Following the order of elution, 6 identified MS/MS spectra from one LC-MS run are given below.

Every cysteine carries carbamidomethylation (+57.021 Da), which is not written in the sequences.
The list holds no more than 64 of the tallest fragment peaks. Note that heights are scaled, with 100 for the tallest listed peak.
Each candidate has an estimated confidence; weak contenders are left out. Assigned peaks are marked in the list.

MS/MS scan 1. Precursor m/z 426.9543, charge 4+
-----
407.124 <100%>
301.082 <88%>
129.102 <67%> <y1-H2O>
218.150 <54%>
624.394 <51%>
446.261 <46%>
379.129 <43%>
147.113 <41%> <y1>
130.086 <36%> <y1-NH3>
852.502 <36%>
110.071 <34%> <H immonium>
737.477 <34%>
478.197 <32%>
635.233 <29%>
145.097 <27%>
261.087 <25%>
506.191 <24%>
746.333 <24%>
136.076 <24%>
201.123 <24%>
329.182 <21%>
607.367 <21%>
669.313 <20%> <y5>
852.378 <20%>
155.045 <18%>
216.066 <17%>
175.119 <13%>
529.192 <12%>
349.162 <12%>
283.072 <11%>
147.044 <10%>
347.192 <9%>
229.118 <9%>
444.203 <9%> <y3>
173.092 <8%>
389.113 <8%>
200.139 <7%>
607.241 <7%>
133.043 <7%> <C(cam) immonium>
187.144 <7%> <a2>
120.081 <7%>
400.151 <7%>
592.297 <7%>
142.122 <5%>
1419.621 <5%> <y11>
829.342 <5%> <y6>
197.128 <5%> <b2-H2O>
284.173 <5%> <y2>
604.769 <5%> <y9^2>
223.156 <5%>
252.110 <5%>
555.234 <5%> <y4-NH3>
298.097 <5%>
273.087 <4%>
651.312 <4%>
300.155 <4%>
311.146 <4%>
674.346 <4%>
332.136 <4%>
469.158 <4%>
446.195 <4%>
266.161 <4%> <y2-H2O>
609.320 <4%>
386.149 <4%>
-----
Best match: LTAPNHIECPQCHK
Estimated probability: 0.90
Backbone bonds with an ion: 7 of 13; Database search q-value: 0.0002; Neutral mass: 1703.788 Da

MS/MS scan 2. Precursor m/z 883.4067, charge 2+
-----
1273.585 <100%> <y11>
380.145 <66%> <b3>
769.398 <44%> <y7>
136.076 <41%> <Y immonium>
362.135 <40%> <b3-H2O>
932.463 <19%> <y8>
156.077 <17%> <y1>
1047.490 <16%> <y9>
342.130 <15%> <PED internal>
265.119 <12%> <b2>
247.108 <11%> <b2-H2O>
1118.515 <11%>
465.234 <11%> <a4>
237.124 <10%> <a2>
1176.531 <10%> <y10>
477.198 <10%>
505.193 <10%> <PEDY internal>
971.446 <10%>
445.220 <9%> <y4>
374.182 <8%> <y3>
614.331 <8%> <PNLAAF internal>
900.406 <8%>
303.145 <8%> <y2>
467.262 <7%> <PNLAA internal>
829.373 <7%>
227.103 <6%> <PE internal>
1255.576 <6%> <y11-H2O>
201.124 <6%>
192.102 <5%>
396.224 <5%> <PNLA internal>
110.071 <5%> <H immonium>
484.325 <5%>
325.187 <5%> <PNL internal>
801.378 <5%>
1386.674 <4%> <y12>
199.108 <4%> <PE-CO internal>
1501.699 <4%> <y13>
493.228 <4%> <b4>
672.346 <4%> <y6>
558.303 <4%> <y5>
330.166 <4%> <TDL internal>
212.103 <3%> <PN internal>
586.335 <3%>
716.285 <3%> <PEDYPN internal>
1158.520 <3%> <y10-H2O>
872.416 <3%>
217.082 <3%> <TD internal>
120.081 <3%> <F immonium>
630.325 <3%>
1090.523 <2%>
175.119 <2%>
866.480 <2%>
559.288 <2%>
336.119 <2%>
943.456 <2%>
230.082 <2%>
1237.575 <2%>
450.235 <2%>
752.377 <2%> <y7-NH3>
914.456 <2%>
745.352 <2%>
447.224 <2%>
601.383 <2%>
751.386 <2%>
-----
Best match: YTDLPEDYPNLAAFH
Estimated probability: 0.99
Backbone bonds with an ion: 13 of 14; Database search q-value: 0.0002; Neutral mass: 1764.799 Da

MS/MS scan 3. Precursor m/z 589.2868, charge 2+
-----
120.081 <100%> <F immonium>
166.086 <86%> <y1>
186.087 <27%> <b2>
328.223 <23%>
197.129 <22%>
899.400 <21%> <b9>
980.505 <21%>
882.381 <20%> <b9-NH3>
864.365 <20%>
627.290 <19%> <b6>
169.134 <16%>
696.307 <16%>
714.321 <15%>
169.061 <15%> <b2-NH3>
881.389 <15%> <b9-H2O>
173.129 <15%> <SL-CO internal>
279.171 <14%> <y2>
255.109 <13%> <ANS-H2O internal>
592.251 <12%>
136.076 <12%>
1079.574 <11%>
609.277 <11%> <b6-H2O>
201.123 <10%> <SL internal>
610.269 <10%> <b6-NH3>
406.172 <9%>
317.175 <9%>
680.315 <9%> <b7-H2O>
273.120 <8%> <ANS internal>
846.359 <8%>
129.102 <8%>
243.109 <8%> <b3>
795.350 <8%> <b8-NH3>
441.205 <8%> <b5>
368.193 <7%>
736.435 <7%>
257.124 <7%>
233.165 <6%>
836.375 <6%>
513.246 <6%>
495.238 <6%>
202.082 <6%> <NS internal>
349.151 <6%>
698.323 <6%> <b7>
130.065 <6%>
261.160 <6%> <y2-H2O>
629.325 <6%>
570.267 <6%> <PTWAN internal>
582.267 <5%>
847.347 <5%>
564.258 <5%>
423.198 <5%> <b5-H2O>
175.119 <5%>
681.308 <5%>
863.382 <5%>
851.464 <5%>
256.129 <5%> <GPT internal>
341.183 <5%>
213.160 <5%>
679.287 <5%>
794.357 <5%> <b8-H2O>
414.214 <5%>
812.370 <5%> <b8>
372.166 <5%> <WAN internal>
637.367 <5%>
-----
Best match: GQGPTWANSLF
Estimated probability: 0.99
Backbone bonds with an ion: 8 of 10; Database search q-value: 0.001; Neutral mass: 1176.559 Da

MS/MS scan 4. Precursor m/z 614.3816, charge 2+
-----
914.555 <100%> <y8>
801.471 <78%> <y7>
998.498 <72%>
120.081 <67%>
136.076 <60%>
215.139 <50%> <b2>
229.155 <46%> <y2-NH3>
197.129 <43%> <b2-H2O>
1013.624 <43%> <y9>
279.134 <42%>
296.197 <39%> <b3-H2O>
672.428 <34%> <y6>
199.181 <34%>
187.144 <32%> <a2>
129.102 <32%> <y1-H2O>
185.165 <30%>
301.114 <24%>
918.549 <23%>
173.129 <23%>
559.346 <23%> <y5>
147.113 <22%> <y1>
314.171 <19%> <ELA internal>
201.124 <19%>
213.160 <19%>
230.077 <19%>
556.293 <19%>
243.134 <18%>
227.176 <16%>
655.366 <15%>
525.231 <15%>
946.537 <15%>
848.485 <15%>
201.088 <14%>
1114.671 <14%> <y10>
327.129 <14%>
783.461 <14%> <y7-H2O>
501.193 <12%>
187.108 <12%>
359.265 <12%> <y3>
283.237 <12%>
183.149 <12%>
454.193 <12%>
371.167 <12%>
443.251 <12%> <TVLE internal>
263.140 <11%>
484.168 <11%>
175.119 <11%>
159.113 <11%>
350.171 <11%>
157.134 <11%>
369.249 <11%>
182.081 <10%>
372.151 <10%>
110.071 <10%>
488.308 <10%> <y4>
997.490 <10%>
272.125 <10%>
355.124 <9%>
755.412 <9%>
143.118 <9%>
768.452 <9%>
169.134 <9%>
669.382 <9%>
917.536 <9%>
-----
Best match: LTVLELAELVK
Estimated probability: 0.99
Backbone bonds with an ion: 9 of 10; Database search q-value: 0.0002; Neutral mass: 1226.749 Da

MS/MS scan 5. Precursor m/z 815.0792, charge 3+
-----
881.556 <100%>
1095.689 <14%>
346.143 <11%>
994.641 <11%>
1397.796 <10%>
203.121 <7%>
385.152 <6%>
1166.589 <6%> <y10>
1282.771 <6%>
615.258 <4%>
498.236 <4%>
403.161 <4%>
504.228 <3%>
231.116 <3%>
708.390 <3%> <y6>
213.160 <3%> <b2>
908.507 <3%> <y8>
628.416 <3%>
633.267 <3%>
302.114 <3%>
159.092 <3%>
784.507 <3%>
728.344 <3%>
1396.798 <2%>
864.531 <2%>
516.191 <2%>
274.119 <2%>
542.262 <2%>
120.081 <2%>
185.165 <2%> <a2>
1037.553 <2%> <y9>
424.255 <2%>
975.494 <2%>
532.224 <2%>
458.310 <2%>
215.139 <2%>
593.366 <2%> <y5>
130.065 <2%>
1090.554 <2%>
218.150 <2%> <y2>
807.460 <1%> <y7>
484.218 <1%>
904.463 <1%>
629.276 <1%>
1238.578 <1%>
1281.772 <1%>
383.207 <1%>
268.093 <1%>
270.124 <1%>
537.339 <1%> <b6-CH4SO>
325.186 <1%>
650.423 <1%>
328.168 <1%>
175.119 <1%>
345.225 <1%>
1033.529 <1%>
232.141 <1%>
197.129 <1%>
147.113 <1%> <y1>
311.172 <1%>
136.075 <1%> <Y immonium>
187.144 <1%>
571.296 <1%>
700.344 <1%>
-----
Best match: VIIAM(ox)GSVCDTIEETVDYLVAK via the M+1 peak
Estimated probability: 0.90
Backbone bonds with an ion: 9 of 21; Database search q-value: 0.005; Neutral mass: 2442.216 Da (M+1 peak)

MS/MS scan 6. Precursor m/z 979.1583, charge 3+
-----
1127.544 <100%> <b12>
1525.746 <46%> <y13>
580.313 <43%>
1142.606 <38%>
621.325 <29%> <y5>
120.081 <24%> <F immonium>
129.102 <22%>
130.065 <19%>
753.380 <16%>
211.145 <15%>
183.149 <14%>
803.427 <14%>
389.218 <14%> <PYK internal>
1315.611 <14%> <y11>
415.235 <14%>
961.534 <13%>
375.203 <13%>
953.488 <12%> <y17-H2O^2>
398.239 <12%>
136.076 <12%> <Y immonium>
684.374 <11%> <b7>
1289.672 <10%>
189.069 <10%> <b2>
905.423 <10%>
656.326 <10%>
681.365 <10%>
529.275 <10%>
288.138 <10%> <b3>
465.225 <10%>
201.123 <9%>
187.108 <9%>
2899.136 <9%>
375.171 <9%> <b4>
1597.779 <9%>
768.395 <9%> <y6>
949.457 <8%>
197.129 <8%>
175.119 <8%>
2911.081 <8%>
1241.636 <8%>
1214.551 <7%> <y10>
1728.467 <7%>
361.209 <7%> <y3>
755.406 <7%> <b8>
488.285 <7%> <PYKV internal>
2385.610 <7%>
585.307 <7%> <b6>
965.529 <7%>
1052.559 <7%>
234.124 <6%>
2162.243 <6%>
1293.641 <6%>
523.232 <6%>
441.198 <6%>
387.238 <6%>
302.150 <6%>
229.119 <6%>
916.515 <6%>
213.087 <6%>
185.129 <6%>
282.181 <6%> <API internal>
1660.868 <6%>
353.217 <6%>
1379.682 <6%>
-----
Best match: GMVSPLVADAADIVAPITETSEFPYKVD
Estimated probability: 0.90
Backbone bonds with an ion: 13 of 27; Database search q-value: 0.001; Neutral mass: 2934.453 Da

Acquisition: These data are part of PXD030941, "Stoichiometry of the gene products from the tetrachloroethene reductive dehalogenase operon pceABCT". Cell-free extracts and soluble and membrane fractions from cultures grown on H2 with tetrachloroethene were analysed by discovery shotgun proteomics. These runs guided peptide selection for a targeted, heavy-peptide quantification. Enzyme used for proteolysis: trypsin. Instrument for these spectra: Orbitrap Exploris 480.